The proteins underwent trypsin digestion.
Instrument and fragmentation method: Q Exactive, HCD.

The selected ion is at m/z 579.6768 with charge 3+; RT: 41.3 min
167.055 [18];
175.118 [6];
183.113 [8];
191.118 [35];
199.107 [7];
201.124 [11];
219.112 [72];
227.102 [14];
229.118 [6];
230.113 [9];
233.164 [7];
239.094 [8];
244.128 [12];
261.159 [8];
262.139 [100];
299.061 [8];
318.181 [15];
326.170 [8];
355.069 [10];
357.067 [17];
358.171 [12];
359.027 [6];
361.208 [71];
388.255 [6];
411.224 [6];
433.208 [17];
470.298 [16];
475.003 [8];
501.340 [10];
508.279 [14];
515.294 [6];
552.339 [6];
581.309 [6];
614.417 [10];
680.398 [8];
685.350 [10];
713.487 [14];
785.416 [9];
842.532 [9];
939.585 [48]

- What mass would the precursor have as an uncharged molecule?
  In daltons, 1736.009, from (m/z − 1.00728) × 3.

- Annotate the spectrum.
  388.255,y(3) +QIK
501.340,y(4) +L
614.417,y(5) +I
713.487,y(6) +V
842.532,y(7) +E
939.585,y(8) +P
470.298,y(8)^2
229.118,b(2) +EV
685.350,b(6)
411.224,b(4)-H2O
201.124,a(2)
326.170,int. PEV
358.171,int. TQQ
552.339,int. PEVIL
680.398,int. PEVILQ

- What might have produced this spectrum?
  EVVTQQLPEVILQIK [0.99]

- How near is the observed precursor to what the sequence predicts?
  Calculation gives m/z 579.6767, hence an error of +0.1 ppm.

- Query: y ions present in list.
  y3, y4, y5, y6, y7 and y8.

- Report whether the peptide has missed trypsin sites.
  No missed sites.

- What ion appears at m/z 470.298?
  Ion y(8)^2 is the peak at m/z 470.298: the last 8 residues (PEVILQIK), charge 2+.